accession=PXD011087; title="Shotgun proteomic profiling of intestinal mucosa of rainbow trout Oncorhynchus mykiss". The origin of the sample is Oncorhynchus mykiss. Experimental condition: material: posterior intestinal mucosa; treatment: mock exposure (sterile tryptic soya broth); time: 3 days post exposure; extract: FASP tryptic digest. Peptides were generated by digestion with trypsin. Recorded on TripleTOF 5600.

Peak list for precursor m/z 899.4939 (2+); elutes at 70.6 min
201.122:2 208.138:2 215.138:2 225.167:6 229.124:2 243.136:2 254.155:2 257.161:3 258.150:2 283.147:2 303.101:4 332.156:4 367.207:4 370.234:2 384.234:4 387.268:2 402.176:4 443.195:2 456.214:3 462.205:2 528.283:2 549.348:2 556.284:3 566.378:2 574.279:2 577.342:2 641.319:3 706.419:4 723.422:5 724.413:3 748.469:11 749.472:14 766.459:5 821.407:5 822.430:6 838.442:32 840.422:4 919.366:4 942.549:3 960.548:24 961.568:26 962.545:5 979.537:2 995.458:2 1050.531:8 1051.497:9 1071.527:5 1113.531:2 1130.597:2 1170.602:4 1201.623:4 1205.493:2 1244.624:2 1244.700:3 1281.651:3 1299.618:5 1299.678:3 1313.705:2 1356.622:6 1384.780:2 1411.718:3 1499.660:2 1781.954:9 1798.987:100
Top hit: RLNPLEDPDFTLIVR
Confidence: 90%
Chemical formula: C81H132N22O24
Theoretical neutral mass: 1796.9785 Da
Precursor mass error: -2.9 ppm
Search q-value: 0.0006
Observed mass: 1796.973 Da
Fragment ions: 387.27 y3 | 748.47 y6 | 960.55 y8 | 384.23 b3 | 723.42 b6 | 838.44 b7 | 1050.53 b9 | 1411.72 b12 | 257.16 y2-NH3 | 942.55 y8-H2O | 1299.68 y11-H2O | 367.21 b3-NH3 | 577.34 b5-NH3 | 821.41 b7-NH3